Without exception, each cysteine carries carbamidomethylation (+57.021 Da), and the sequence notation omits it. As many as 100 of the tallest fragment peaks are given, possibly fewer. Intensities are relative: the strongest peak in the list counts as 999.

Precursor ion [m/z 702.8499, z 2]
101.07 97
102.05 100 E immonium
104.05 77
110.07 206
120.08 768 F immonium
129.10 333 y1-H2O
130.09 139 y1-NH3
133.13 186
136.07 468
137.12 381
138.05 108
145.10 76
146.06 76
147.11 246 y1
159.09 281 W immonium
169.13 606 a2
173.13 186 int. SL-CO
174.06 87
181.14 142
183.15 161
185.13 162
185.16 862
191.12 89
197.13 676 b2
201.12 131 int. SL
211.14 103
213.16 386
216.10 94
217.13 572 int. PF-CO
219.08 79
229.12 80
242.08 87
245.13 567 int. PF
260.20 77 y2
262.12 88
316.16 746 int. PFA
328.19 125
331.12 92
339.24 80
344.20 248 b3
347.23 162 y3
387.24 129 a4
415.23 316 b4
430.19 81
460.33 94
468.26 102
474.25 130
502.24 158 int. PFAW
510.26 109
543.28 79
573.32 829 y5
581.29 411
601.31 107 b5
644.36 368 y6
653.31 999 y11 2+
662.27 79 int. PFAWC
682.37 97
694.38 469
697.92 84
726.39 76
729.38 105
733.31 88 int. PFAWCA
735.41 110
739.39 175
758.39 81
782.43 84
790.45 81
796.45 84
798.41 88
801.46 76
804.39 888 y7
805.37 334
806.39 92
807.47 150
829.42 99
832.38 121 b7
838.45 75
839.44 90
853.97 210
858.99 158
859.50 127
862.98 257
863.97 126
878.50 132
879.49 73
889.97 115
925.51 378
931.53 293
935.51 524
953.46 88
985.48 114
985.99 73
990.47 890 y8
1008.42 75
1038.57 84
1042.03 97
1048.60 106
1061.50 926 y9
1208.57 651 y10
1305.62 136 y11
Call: VPFAWCAPESLK - confident
PTMs: only the fixed ones
Chemical formula: C66H97N15O17S
Theoretical neutral mass: 1403.6908 Da
Precursor error: -3.9 ppm
Cleavages seen: 10 of 11
Observed mass: 1403.685 Da
Order taken from the database: P8-E9

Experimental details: Material from Homo sapiens was analysed. Recorded for this sample: extract: whole proteome; method: triplex SILAC (light/medium/heavy), basic reversed-phase fractionation, Q Exactive; silac mix: light lenalidomide 1 uM, medium lenalidomide 10 uM, heavy DMSO; fraction: 18. The peptides result from digestion with trypsin. Which fragmentation method? HCD.